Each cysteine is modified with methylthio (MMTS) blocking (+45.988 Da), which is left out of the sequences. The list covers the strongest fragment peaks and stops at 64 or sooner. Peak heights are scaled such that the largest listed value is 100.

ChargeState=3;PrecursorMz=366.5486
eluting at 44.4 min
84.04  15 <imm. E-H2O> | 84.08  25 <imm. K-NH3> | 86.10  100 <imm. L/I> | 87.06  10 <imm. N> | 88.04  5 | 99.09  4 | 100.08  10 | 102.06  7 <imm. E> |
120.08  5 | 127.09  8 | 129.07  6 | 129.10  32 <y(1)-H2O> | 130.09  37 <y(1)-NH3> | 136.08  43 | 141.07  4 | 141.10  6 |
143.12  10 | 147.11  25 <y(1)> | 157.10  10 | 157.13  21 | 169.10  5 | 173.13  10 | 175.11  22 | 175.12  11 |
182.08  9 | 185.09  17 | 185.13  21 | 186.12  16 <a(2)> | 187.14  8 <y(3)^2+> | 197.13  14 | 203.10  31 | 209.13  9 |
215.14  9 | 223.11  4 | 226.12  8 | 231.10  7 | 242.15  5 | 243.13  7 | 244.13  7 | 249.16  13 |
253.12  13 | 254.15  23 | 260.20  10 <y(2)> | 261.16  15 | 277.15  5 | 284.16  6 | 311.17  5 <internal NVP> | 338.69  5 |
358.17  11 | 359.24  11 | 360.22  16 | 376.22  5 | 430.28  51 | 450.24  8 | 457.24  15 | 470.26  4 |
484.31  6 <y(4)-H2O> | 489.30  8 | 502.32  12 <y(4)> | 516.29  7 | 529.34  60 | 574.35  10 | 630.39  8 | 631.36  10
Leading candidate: VNVPWEIIK (likely, 75%)

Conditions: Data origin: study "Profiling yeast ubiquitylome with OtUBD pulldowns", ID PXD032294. The sample under study is from Saccharomyces cerevisiae. Recorded for this sample: material: whole cell lysate, affinity pulldown eluate; medium: YPD; time: mid-exponential phase. The protein sample was treated with trypsin for digestion. The data come from Q Exactive.